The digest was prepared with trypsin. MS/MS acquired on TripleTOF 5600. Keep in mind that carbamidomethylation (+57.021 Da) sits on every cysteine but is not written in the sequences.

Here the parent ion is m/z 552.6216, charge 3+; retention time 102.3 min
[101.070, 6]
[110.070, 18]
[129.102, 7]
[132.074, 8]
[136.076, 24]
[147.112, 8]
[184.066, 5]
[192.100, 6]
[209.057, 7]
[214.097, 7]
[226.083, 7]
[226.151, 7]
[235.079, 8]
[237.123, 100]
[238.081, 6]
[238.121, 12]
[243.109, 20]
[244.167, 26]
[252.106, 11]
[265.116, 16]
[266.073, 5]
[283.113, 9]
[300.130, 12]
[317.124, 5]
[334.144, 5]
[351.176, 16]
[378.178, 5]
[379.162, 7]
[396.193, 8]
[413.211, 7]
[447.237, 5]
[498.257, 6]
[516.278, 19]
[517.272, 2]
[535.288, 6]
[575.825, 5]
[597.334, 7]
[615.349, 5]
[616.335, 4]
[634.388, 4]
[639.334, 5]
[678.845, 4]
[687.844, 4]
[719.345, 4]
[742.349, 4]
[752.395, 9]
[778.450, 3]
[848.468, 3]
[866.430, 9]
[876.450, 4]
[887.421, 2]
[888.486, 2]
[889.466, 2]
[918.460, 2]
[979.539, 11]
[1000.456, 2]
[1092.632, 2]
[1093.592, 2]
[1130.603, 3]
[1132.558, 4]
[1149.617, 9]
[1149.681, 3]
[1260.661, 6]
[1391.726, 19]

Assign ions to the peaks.
101.07: Q immonium, 110.07: H immonium, 129.10: y(1)-H2O, 136.08: Y immonium, 147.11: y(1), 237.12: a(2), 243.11: internal-NQ, 244.17: y(2), 265.12: b(2), 300.13: internal-NQG, 351.18: internal-NHV, 379.16: b(3), 516.28: y(6), 597.33: y(7)-H2O, 615.35: y(7), 752.40: y(8), 887.42: b(8)-NH3, 979.54: y(10), 1092.63: y(11), 1149.62: y(12), 1260.66: y(13)-NH3, 1391.73: y(14)

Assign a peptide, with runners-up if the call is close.
1) TYNQGLINHVGGGTPK | 99%

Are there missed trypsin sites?
Missed sites: 0.

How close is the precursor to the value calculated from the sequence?
Error in ppm: +0.2 (calculated m/z 552.6215).

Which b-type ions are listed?
b2 and b3.